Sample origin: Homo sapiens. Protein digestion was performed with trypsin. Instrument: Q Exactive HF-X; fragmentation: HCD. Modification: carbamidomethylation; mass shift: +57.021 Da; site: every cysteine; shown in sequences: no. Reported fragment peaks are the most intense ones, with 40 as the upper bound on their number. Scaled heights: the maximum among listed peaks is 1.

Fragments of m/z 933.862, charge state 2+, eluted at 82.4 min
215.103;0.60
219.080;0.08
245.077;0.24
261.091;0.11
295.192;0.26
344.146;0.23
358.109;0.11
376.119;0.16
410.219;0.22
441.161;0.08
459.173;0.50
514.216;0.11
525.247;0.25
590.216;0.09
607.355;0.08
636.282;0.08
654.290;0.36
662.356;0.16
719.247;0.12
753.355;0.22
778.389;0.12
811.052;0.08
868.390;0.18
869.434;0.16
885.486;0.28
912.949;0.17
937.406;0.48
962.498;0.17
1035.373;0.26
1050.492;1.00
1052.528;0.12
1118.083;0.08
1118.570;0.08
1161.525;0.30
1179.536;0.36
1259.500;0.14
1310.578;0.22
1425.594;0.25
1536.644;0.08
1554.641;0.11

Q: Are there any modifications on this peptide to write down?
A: The answer is yes: phosphorylation on S8 and a SILAC label on K16.

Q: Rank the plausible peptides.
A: DVEDMELS(ph)DVEDDGSK(+4) (secure, 99%)

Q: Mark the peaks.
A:
  215.103 b2
  245.077 ED internal
  261.091 ME internal
  295.192 y3
  344.146 b3
  358.109 EDM-H2O internal
  376.119 EDM internal
  410.219 y4
  441.161 b4-H2O
  459.173 b4
  525.247 y5
  590.216 b5
  636.282 y6-H2O
  654.290 y6
  753.355 y7
  868.390 y8
  937.406 y9-H3PO4
  1050.492 y10-H3PO4
  1179.536 y11-H3PO4
  1259.500 y11-H2O
  1310.578 y12-H3PO4
  1425.594 y13-H3PO4
  1554.641 y14-H3PO4

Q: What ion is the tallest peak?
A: m/z 1050.492 represents y10-H3PO4, namely the last 10 residues (LSDVEDDGSK), charge 1+ after loss of phosphoric acid.

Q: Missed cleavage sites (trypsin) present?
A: Missed sites: 0.

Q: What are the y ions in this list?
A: y3, y4, y5, y6, y7 and y8.